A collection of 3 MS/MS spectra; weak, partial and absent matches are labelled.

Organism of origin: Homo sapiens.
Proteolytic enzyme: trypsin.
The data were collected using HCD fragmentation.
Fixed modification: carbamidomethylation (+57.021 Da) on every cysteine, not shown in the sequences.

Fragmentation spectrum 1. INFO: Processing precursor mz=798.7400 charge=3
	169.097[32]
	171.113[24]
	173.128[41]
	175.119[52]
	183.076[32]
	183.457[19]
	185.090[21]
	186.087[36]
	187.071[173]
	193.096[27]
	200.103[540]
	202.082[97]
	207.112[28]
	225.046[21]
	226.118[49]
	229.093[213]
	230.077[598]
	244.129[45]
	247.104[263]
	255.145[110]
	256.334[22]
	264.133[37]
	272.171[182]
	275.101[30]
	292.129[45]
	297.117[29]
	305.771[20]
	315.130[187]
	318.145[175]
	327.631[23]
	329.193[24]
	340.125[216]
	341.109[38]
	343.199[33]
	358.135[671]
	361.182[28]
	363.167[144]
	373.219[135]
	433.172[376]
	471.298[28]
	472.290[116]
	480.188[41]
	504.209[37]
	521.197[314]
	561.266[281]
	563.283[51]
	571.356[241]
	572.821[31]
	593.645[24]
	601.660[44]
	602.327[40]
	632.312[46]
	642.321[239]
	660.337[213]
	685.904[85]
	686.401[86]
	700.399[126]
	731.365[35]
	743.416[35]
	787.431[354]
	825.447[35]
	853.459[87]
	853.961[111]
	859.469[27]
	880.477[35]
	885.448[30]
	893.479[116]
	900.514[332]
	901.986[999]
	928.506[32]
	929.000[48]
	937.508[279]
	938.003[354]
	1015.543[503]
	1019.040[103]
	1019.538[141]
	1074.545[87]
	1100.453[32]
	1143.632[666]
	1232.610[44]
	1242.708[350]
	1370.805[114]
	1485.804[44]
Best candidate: (carb)-DAQYAPGYDKVKDISEVVTPR [99%]
Order not shown by the fragments: D1-A2, G7-Y8
Peaks accounted for:
- y16(2+), 901.986
- b3, 358.135
- y10, 1143.632
- b2, 230.077
- internal AQ, 200.103
- y9, 1015.543
- internal PGYD, 433.172
- y17(2+) isotope, 938.003
- y7, 787.431
- y11, 1242.708
- y8, 900.514
- b4, 521.197
- internal PGYDK, 561.266
- y17(2+), 937.508
- y5, 571.356
- b3-18, 340.125
- internal PGYDKV, 660.337
- y2, 272.171
- internal PGY, 318.145
- internal AQY, 363.167
- y18(2+) isotope, 1019.538
- y3, 373.219
- y6, 700.399
- y16-17(2+), 893.479
- y4, 472.290
- y12, 1370.805
- y15(2+) isotope, 853.961
- y2-17, 255.145
- y18(2+), 1019.040
- a2, 202.082
- y19-17(2+), 1074.545
- y15(2+), 853.459
- y12(2+) isotope, 686.401
- y12(2+), 685.904
- y1, 175.119
- internal APG, 226.118
- y17-17(2+), 929.000
- internal QY, 292.129
- internal DK, 244.129
- b3-17, 341.109
- internal QY-28, 264.133
- y13(2+), 743.416
- internal DKV, 343.199
- y17-18(2+), 928.506
- internal AP, 169.097

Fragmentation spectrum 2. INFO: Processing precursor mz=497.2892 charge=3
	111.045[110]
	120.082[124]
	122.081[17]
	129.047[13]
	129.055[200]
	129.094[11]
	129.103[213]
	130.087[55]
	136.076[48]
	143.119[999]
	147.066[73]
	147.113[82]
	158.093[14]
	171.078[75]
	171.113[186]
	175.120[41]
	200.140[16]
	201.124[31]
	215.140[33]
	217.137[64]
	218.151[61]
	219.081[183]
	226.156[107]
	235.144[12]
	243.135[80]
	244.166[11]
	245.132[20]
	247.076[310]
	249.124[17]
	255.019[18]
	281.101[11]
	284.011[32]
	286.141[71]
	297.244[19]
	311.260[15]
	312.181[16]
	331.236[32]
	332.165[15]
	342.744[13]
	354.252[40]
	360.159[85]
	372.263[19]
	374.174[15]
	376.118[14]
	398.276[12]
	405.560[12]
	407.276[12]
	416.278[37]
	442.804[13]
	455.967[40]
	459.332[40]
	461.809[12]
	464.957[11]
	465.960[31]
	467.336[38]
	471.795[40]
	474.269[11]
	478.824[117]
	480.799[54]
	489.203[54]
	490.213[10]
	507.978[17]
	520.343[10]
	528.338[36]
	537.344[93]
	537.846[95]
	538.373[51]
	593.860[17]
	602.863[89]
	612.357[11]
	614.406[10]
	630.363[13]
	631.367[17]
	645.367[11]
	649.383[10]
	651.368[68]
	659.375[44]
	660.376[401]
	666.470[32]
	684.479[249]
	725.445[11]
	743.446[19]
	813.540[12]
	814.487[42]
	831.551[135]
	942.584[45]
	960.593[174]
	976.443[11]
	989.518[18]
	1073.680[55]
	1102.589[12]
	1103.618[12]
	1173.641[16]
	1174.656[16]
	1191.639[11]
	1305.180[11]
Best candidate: GIDMIEFPKKIAK [99%]
Order not shown by the fragments: G1-I2, P8-K9
Peaks accounted for:
- a2, 143.119
- y11(2+), 660.376
- internal DM, 247.076
- y6, 684.479
- y1-18, 129.103
- b2, 171.113
- internal DM-28, 219.081
- y8, 960.593
- y7, 831.551
- imm F, 120.082
- internal PK, 226.156
- y9(2+) isotope, 537.846
- y9(2+), 537.344
- y10(2+), 602.863
- internal IDM, 360.159
- y1, 147.113
- internal IE, 243.135
- b3, 286.141
- y11-18(2+), 651.368
- internal MI-28, 217.137
- y2, 218.151
- y9, 1073.680
- y1-17, 130.087
- y8(2+), 480.799
- internal DMIE, 489.203
- internal PKKIA, 538.373
- y8-18, 942.584
- y4, 459.332
- internal PKK, 354.252
- y8-18(2+), 471.795
- internal PKKI, 467.336
- y7(2+), 416.278
- y9-18(2+), 528.338
- internal IE-28, 215.140
- y3, 331.236
- y2-17, 201.124
- internal MI, 245.132
- y10-18(2+), 593.860
- y2-18, 200.140
- internal MIE, 374.174
- y6(2+), 342.744

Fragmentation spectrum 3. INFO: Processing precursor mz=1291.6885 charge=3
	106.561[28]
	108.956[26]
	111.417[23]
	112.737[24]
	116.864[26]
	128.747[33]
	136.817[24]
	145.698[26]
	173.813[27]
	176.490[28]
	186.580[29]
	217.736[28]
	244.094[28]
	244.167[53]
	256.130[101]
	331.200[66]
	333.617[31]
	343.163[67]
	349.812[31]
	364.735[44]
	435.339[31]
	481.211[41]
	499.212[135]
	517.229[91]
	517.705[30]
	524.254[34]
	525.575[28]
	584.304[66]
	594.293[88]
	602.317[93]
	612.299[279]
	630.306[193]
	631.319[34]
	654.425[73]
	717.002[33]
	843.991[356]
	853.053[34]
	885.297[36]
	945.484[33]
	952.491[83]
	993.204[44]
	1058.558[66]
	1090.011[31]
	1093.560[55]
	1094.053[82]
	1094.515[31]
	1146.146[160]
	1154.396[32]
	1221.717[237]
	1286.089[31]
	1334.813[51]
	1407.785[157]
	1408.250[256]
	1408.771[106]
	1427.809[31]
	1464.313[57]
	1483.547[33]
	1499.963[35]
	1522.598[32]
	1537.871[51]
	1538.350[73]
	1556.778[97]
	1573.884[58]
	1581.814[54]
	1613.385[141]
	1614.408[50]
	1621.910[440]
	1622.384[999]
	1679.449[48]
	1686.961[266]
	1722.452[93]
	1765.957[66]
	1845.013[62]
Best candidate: SPASSSLPAFLPTTHSPPGPQ(deam)QPPASLPGLTAQPLLSPK [30%]; alternatively SPASSSLPAFLPTTHSPPGPQQPPASLPGLTAQPLLSPK as its M+1 isotope [30%]; alternatively SPASSSLPAFLPTTHSPPGPQQ(deam)PPASLPGLTAQPLLSPK [30%]
Peaks accounted for (first sequence):
- y32(2+), 1622.384
- y17(2+), 843.991
- b7-18, 612.299
- y17, 1686.961
- y28(2+), 1408.250
- y12, 1221.717
- b7, 630.306
- y32-18(2+), 1613.385
- b6-18, 499.212
- b3, 256.130
- y34(2+), 1722.452
- a7, 602.317
- b6, 517.229
- b22(2+), 1094.053
- y30(2+), 1538.350
- y6, 654.425
- b4, 343.163
- y3, 331.200
- b11, 1058.558
- y35(2+), 1765.957
- y37(2+), 1845.013
- y31(2+), 1573.884
- b16, 1581.814
- y2, 244.167
- y13, 1334.813
- b10, 945.484